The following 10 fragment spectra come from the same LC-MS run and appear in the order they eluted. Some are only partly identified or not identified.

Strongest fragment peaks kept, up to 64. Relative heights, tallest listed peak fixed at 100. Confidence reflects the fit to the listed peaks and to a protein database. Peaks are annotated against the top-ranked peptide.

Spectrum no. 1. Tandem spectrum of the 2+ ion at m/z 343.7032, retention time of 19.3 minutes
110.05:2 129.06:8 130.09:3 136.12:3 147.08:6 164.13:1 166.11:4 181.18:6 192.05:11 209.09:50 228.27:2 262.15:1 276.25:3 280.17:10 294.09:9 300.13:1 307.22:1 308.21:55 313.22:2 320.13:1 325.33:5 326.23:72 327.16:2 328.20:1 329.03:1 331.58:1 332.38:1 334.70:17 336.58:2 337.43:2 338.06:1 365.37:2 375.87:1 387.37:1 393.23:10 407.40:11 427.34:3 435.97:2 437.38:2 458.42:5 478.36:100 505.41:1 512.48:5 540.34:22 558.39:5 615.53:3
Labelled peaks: no ion series assigned
Peptide matches: unassigned

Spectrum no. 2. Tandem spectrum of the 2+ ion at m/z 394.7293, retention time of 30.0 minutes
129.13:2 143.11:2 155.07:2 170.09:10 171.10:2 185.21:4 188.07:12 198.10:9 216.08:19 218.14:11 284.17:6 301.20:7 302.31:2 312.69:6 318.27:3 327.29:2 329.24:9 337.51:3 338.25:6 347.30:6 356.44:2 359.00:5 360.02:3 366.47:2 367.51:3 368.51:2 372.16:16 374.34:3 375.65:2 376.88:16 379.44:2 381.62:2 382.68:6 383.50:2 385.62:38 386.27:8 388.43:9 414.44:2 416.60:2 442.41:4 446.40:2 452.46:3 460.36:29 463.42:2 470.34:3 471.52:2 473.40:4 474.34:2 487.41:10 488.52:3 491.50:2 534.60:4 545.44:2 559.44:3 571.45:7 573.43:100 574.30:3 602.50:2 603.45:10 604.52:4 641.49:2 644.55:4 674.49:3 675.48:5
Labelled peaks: 218.14 y2; 460.36 y4; 573.43 y5; 644.55 y6; 216.08 b3; 329.24 b4; 571.45 b6; 129.13 y1-H2O; 442.41 y4-H2O; 198.10 b3-H2O; 188.07 a3; 385.62 parent-H2O²⁺; 574.30 y5 iso1
Peptide matches:
#1 SGAIEIAK [0.50]

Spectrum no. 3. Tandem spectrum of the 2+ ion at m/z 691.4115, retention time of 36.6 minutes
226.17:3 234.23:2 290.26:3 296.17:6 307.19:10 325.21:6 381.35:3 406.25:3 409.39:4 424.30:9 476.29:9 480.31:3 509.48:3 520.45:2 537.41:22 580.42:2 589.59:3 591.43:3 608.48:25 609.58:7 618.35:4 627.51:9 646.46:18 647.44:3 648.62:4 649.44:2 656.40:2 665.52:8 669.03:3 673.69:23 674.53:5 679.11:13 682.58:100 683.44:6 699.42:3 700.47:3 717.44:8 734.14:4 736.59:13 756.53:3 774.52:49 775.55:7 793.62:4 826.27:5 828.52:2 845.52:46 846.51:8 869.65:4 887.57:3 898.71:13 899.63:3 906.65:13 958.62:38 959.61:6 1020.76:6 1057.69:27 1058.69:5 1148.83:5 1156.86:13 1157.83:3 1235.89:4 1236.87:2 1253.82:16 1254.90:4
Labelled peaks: 234.23 y2; 476.29 y4; 646.46 y6; 717.44 y7; 774.52 y8; 845.52 y9; 958.62 y10; 1057.69 y11; 1156.86 y12; 1253.82 y13; 627.51 y13²⁺; 226.17 b2; 325.21 b3; 424.30 b4; 537.41 b5; 608.48 b6; 665.52 b7; 736.59 b8; 793.62 b9; 906.65 b10; 1020.76 b11; 1148.83 b12; 699.42 y7-H2O; 756.53 y8-H2O; 828.52 y9-NH3; 307.19 b3-H2O; 520.45 b5-NH3; 591.43 b6-NH3; 509.48 a5; 580.42 a6; 682.58 parent-H2O²⁺; 609.58 b6 iso1; 846.51 y9 iso1; 959.61 y10 iso1; 1058.69 y11 iso1; 1157.83 y12 iso1; 1254.90 y13 iso1
Peptide matches:
#1 KPVVLAGAGINQSK [0.99]
Chemical formula: C61H108N18O18
Calculated monoisotopic mass: 1380.8089 Da
Bond coverage: 12 of 13
From protein: Acetolactate synthase (ilvB, A0A0H3K9N7)
Protein positions: 236-249
Species: Staphylococcus aureus

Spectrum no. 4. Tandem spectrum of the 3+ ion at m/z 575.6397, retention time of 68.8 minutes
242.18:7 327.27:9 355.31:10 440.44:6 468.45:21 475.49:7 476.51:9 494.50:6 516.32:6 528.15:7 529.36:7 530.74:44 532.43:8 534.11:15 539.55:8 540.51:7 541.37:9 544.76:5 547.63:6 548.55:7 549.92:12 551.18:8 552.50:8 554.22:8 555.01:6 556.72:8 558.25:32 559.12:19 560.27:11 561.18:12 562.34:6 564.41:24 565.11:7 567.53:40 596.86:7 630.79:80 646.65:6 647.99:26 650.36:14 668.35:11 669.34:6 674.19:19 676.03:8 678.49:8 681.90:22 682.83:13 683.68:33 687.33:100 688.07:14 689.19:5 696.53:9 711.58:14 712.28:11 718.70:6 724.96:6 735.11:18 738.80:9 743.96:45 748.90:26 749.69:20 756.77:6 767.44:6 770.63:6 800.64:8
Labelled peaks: no ion series assigned
Peptide matches: none found

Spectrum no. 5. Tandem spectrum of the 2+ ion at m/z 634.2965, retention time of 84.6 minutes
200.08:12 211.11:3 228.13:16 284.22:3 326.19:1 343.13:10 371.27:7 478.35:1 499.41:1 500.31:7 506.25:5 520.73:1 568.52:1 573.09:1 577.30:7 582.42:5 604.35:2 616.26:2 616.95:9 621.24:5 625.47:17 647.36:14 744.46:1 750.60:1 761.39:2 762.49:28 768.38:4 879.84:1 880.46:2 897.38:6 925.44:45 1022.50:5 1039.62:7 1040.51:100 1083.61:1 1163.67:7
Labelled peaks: no ion series assigned
Peptide matches: unidentified

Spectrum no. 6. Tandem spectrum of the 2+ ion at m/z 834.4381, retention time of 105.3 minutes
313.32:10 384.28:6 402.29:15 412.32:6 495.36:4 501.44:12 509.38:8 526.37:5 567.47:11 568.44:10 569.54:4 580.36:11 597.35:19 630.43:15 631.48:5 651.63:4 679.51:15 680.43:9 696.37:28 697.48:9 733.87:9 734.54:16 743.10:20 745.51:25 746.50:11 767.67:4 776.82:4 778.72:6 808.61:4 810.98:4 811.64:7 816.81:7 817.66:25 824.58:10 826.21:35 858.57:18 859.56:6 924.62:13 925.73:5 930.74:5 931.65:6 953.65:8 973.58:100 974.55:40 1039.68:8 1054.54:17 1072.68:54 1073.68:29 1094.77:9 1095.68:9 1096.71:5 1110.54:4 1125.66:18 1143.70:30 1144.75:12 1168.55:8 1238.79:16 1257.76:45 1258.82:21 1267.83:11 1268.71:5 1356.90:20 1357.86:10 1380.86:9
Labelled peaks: no ion series assigned
Peptide matches: no reliable match

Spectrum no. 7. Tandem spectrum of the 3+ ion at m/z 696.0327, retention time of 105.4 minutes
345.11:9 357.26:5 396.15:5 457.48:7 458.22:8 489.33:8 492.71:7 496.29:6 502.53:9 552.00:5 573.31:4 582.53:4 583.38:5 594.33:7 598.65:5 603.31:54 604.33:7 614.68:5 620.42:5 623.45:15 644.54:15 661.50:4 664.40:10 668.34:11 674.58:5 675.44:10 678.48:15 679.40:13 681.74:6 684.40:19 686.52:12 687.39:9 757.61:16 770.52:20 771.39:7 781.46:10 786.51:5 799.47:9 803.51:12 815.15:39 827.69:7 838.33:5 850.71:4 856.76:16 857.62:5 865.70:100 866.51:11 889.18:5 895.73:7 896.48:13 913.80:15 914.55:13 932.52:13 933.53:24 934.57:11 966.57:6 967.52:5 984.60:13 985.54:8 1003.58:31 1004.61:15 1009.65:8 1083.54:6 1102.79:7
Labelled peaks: no ion series assigned
Peptide matches: unidentified

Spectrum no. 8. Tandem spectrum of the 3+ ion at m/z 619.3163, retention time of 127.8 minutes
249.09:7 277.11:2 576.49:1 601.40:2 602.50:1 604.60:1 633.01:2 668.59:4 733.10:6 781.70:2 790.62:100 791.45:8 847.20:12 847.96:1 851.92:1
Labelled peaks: 733.10 y12²⁺; 790.62 y13²⁺; 847.20 y14²⁺; 277.11 b2; 249.09 a2
Peptide matches:
#1 YLDEALEEYINDLKK [0.90]
Chemical formula: C84H130N18O29
Calculated monoisotopic mass: 1854.9251 Da
Bond coverage: 3 of 14
From protein: Lipoteichoic acid synthase (ltaS, Q99VQ4)
Protein positions: 447-461
Species: Staphylococcus aureus

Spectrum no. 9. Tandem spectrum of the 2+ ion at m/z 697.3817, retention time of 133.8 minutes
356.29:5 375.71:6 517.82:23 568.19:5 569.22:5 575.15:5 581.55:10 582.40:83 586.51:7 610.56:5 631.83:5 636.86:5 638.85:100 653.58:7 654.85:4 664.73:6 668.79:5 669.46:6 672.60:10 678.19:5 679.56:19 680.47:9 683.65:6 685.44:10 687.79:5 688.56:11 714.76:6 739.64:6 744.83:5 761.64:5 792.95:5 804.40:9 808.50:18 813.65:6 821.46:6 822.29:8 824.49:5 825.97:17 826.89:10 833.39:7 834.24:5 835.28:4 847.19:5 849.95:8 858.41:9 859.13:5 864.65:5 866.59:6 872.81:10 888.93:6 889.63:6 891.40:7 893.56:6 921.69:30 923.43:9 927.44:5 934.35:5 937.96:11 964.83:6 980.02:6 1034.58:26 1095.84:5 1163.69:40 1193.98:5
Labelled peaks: no ion series assigned
Peptide matches: no confident match

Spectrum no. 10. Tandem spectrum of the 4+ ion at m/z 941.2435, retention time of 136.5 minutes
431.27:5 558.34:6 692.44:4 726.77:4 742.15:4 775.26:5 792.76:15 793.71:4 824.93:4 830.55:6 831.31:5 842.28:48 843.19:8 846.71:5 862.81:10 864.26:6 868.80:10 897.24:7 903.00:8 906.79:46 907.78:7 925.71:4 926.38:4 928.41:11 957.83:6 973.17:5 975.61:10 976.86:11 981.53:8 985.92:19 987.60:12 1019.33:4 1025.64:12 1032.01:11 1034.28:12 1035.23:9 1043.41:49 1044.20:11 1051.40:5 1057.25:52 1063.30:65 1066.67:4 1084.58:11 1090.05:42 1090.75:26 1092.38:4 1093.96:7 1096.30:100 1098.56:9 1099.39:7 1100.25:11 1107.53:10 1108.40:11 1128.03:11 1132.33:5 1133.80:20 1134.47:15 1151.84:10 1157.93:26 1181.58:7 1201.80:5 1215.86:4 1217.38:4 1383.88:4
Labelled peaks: 1201.80 y11; 742.15 y14²⁺; 792.76 y15²⁺; 842.28 y16²⁺; 906.79 y17²⁺; 985.92 y19²⁺; 1043.41 y20²⁺; 1107.53 y21²⁺; 868.80 y24³⁺; 1063.30 y29³⁺; 1096.30 y30³⁺; 1133.80 y31³⁺; 1090.05 b19²⁺; 1034.28 y20-H2O²⁺; 1098.56 y21-H2O²⁺; 558.34 b5-H2O
Peptide matches:
#1 EYAIVNLDQLNKFEDGTEVTPALLVESGVVKNEK [0.90]
Chemical formula: C167H269N41O57
Calculated monoisotopic mass: 3760.9411 Da
Bond coverage: 12 of 33
From protein: Large ribosomal subunit protein uL15 (rplO, A6QJ73)
Protein positions: 73-106
Species: Staphylococcus aureus

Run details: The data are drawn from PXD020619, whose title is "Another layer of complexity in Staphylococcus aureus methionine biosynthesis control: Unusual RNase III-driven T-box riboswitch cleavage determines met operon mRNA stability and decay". The sample was taken from Staphylococcus aureus subsp. aureus str. Newman. Digestion: trypsin. Fragmentation by CID. Expect fragment mass errors of up to 0.5 m/z.